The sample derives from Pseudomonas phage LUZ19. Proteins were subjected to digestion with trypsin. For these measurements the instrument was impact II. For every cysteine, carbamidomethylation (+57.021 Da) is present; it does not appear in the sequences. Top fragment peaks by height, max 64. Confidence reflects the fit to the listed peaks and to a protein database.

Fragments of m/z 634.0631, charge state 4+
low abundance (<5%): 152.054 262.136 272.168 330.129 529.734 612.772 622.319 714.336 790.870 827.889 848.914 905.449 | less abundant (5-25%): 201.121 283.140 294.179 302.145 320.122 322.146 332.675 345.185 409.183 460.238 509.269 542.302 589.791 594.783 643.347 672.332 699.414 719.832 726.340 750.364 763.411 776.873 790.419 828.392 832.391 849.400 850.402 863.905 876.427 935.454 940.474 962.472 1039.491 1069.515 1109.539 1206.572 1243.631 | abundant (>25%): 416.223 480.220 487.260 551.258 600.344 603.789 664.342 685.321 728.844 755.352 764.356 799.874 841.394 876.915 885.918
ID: EVRPEDTLEHYSAATAVLAASM(+15.99)R
Estimated confidence: 99%
Chemical formula: C107H173N31O38S
Precursor mass error: -1.8 ppm
Bond coverage: 14 of 22
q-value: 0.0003
Neutral mass: 2532.223 Da
Ion assignments:
201.121	a2
332.675	y6++
345.185	y3-CH4SO
409.183	y3
416.223	y4-CH4SO
480.220	y4
487.260	y5-CH4SO
551.258	y5
594.783	b10-H2O++
600.344	y6-CH4SO
603.789	b10++
664.342	y6
685.321	b11++
699.414	y7-CH4SO
719.832	b12-H2O++
726.340	b6
728.844	b12++
755.352	b13-H2O++
763.411	y7
764.356	b13++
790.870	b14-H2O++
799.874	b14++
841.394	b15-H2O++
850.402	b15++
876.915	b16-H2O++
885.918	b16++
935.454	b17++
940.474	b8
1069.515	b9
1206.572	b10